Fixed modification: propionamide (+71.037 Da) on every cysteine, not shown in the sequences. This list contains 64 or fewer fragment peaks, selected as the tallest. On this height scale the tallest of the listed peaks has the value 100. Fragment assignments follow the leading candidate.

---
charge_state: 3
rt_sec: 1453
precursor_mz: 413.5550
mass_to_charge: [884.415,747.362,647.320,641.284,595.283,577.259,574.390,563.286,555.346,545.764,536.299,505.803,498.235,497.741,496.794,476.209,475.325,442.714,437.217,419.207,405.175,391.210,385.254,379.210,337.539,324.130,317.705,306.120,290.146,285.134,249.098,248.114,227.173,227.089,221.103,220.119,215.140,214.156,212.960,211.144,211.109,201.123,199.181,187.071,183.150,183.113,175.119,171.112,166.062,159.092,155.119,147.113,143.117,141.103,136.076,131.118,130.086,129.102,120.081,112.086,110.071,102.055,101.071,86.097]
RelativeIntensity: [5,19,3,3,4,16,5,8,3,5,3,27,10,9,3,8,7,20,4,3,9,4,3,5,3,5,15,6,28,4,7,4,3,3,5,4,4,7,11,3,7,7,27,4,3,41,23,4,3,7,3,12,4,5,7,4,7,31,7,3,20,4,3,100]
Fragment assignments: 175.119 y1 +R, 290.146 y2 +D, 405.175 y3 +D, 476.209 y4 +A, 577.259 y5 +T, 747.362 y7 +GI, 884.415 y8 +H, 442.714 y8++, 563.286 y10++ +LQ, 227.173 b2 +LL, 497.741 y9-H2O++, 498.235 y9-NH3++, 199.181 a2, 143.117 int GI-CO, 171.112 int GI, 187.071 int AD, 215.140 int IT, 379.210 int LQH, 86.097 immonium L/I, 101.071 immonium Q, 110.071 immonium H, 112.086 immonium R-NH3
Possible peptides:
1. LLQHGITADDR	0.99
Mods: none
Monoisotopic mass: 1237.6415 Da
Explained intensity: 52%
Cleavages seen: 9 of 10
Observed mass: 1237.643 Da
Stretches of unproven order: G5-I6

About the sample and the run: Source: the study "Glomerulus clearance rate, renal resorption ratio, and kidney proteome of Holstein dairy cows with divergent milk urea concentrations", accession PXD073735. Organism: Bos taurus. Sample details: strain: German Holstein; material: kidney cortex and medulla; medium: total mixed ration, 15% crude protein. Protease for the digest: trypsin. Data were collected on Q Exactive HF.